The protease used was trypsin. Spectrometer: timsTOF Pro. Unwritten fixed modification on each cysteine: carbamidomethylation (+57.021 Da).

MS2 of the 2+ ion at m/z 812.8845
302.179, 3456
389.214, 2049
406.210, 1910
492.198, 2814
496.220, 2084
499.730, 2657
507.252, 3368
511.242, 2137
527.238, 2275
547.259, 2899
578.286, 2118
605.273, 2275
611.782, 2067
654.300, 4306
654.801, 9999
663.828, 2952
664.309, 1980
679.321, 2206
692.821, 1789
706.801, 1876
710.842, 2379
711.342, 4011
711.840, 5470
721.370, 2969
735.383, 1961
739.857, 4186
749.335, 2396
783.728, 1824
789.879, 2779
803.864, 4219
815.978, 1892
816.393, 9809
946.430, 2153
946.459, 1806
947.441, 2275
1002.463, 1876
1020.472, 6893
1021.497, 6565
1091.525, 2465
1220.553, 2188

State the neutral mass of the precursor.
The m/z less the proton mass (1.00728), all multiplied by 2, is 1623.754 Da.

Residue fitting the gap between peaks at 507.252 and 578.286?
Measured gap 71.034 versus residue mass 71.037: a match to alanine (A).

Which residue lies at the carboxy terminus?
Lysine (K).

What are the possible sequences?
FGLSEAGFHTACVTK [0.99]

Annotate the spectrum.
y7	816.393
y9	1020.472
y13++ iso2	711.840
y12++	654.300
parent-H2O++	803.864
y13++ iso1	711.342
y4	507.252
y10	1091.525
y13++	710.842
b9 iso1	947.441
y11	1220.553
b9	946.430
y5	578.286
y9-H2O	1002.463

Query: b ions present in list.
b9.

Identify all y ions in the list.
y4, y5, y7, y9, y10, y11, y12 and y13.

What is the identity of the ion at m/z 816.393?
At m/z 816.393 the ion is y7, which denotes the last 7 residues (HTACVTK), charge 1+.

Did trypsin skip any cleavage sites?
No site was missed.